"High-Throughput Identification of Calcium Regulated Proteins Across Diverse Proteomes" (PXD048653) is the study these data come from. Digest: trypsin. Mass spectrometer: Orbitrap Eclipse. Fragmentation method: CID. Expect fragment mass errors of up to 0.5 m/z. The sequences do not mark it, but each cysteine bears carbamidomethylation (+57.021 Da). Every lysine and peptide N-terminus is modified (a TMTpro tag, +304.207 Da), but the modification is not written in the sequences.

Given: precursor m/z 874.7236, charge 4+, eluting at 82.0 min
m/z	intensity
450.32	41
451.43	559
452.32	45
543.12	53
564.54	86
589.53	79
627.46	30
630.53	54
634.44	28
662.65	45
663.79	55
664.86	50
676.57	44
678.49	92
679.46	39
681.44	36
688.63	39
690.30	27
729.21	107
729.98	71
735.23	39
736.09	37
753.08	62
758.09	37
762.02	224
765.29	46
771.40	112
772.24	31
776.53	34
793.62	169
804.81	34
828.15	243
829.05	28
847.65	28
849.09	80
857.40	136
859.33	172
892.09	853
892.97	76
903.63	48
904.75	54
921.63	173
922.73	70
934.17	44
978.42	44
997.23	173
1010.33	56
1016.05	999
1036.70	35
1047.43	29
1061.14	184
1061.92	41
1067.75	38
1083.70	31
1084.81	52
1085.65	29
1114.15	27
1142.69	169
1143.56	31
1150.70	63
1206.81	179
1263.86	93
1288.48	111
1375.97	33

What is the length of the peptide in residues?
21 residues.

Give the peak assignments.
451.43 = y1; 452.32 = y1 isotope; 564.54 = y2; 678.49 = y3; 679.46 = y3 isotope; 771.40 = b8++; 776.53 = y4-NH3; 793.62 = y4; 828.15 = b9++; 857.40 = y11++; 892.09 = b10++; 903.63 = y5-H2O; 921.63 = y5; 922.73 = y5 isotope; 997.23 = b12++; 1061.14 = b13++; 1084.81 = y6; 1142.69 = b14++; 1206.81 = b15++; 1288.48 = b16++

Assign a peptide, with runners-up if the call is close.
KMTQNDSQLQPIQYQYQDNIK
P(correct): 99%

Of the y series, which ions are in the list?
y1, y2, y3, y4, y5, y6 and y11.